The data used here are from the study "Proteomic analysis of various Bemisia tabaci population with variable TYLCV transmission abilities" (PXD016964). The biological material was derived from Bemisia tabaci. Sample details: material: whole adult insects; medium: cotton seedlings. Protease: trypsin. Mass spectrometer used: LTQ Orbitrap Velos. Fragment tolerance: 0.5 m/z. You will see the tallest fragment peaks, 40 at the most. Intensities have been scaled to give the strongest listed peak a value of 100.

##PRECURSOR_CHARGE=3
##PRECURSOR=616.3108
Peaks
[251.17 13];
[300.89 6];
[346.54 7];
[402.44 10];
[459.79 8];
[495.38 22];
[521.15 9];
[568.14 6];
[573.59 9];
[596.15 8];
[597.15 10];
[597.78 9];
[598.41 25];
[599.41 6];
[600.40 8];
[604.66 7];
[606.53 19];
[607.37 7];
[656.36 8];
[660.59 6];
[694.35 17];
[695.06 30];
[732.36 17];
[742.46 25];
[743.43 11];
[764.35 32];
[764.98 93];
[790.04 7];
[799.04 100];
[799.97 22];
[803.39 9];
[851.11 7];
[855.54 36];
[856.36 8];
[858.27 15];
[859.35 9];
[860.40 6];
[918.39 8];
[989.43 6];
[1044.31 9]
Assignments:
732.36	y6
803.39	y7 +A
402.44	y7²⁺
918.39	y8 +D
459.79	y8²⁺
989.43	y9 +A
596.15	y11²⁺ +SD
660.59	y12²⁺ +E
742.46	y13²⁺ +Y
799.04	y14²⁺ +I
855.54	y15²⁺ +L
251.17	b2 +HL
656.36	b5 +IYE
858.27	b7 +SD
1044.31	b9 +AD
851.11	b15²⁺
600.40	y5-NH3
790.04	y14-H2O²⁺
495.38	y9²⁺ or y13³⁺
859.35	b7 M+1
Interpretation: HLIYESDADADQKLTK - very high
Mods: none
Chemical formula: C80H127N21O29
Explained intensity: 50%
Bonds covered: 10 of 15
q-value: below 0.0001
Protein's organism: Bemisia tabaci
Precursor neutral mass: 1845.911 Da